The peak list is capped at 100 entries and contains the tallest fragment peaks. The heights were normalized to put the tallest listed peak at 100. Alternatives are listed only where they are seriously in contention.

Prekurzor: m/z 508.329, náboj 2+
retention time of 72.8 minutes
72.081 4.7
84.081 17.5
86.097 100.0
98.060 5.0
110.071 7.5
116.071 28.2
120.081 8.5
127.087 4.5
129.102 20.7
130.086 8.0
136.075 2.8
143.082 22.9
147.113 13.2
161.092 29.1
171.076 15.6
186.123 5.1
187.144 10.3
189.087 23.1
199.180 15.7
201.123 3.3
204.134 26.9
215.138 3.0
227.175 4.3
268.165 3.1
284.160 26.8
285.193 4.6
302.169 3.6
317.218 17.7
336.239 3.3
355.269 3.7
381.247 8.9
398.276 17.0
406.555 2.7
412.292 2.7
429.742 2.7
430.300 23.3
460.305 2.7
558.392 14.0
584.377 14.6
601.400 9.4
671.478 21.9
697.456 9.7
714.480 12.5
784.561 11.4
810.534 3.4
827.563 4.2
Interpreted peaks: y(1) = 147.113 | y(2) = 204.134 | y(3) = 317.218 | y(4) = 430.300 | y(5) = 601.400 | y(6) = 714.480 | y(7) = 827.563 | b(2) = 189.087 | b(3) = 302.169 | y(1)-H2O = 129.102 | y(1)-NH3 = 130.086 | y(2)-H2O = 186.123 | y(4)-H2O = 412.292 | y(5)-NH3 = 584.377 | y(6)-NH3 = 697.456 | y(7)-NH3 = 810.534 | b(2)-H2O = 171.076 | b(3)-H2O = 284.160 | a(2) = 161.092 | TL-CO internal = 187.144 | LI-CO internal = 199.180 | TL internal = 215.138 | LI internal = 227.175 | IK(carb) internal = 285.193 | LIK(carb) internal = 398.276 | K-NH3 immonium = 84.081 | L/I immonium = 86.097
Likeliest peptide: STLIK(carb)LLGK 0.90
PTMs: carbamylation on K5 | Molecular formula: C46H86N12O13 | Theoretical neutral mass: 1014.6437 Da | Bond coverage: 7 of 8

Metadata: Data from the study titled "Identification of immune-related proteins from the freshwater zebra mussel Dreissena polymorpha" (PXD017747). organism=Dreissena polymorpha. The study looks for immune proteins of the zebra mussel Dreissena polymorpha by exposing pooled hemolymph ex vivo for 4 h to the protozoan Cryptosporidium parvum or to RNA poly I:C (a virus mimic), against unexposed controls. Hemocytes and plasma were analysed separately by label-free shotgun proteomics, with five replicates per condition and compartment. The enzyme used for digestion was trypsin. MS used: Q Exactive HF.